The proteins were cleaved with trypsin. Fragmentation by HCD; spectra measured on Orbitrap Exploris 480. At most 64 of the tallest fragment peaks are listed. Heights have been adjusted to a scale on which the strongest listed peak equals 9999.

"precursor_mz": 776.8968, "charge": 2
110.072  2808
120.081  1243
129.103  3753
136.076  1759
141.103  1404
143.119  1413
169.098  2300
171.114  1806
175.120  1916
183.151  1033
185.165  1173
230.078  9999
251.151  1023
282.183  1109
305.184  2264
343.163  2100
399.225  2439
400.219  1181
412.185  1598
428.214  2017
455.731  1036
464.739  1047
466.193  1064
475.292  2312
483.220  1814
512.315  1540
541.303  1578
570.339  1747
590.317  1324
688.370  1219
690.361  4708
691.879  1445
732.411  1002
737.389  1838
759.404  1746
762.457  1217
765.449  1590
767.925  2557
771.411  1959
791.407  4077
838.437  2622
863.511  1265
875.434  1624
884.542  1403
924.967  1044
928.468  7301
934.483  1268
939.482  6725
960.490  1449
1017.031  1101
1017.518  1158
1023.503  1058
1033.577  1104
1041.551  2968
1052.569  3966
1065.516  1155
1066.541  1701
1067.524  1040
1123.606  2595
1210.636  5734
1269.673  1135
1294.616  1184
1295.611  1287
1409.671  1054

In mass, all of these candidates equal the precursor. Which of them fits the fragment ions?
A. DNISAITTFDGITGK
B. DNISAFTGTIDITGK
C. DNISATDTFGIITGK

Answer: A

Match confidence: near certain
Assignments: 120.081 (imm(F)), 129.103 (y1-H2O), 230.078 (b2), 305.184 (y3), 343.163 (b3), 412.185 (b4-H2O), 475.292 (y5), 483.220 (b5-H2O), 590.317 (y6), 737.389 (y7), 838.437 (y8), 939.482 (y9), 1052.569 (y10), 1123.606 (y11), 1210.636 (y12)
Further peaks fit a co-eluting peptide: AVLDLLHTPAFAER/2 at m/z 776.93, with 171.114 (b2), 175.120 (y1), 399.225 (b4), 512.315 (b5), 690.361 (y6), 762.457 (b7), 791.407 (y7), 928.468 (y8), 1041.551 (y9), 1269.673 (y11)